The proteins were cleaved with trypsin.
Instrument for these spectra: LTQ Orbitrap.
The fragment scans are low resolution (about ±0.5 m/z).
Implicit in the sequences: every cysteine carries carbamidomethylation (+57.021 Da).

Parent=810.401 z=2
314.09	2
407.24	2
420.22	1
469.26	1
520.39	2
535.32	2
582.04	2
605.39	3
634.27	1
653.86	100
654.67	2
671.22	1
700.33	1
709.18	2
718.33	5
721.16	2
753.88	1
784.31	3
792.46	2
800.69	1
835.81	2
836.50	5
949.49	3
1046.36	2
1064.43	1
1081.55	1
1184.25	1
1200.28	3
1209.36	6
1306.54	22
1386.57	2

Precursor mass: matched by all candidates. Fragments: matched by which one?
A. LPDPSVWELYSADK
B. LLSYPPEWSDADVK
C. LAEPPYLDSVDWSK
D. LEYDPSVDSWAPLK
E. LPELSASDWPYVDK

Answer: C, LAEPPYLDSVDWSK.

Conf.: high, 99%
Peak annotations: [(653.86, "y11²⁺"), (1306.54, "y11"), (1209.36, "y10"), (836.50, "y7"), (718.33, "y12²⁺"), (605.39, "y10²⁺"), (784.31, "b7"), (1200.28, "b11"), (949.49, "y8"), (1386.57, "b12"), (634.27, "y5")]